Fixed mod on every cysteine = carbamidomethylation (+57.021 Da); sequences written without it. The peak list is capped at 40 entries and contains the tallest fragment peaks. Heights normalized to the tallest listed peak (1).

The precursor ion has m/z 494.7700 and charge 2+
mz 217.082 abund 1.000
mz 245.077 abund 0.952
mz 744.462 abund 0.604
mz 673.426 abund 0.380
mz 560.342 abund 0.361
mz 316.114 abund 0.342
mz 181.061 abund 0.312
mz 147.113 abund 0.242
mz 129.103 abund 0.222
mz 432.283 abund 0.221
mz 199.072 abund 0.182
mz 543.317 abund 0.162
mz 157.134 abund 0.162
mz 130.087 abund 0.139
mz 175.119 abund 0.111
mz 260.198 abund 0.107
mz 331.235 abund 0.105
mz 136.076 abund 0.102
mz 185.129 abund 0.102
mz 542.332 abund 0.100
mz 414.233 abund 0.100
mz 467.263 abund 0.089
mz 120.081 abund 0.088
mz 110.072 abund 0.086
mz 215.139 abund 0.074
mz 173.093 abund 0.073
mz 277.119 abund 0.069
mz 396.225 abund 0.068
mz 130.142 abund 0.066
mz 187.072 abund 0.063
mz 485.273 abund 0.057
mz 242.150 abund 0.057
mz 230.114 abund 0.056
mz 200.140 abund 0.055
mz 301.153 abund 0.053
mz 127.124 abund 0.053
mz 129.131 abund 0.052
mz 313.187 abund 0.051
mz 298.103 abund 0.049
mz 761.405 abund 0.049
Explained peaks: 147.113 -> y1 +K; 260.198 -> y2 +L; 331.235 -> y3 +A; 432.283 -> y4 +T; 560.342 -> y5 +Q; 673.426 -> y6 +I; 744.462 -> y7 +A; 245.077 -> b2 +DE; 316.114 -> b3 +A; 129.103 -> y1-H2O; 130.087 -> y1-NH3; 542.332 -> y5-H2O; 543.317 -> y5-NH3; 298.103 -> b3-H2O; 217.082 -> a2; 157.134 -> int. AI-CO; 173.093 -> int. TA; 185.129 -> int. AI; 230.114 -> int. QT; 242.150 -> int. IQ; 301.153 -> int. QTA; 313.187 -> int. AIQ; 414.233 -> int. AIQT
Interpretation: DEAIQTALK
Match probability: 0.99
Next best: none close
Calculated mass: 987.5237 Da | Error: +1.8 ppm | Share of listed intensity explained: 78% | From protein: RB1-inducible coiled-coil protein 1 (RB1CC1, Q8TDY2) | Organism: Homo sapiens

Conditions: The biological source of the sample is Homo sapiens. The sample: strain: HEK293T; material: cells; method: Q Exactive, data-dependent MS/MS. The enzyme used for digestion was trypsin. Fragmentation used: HCD.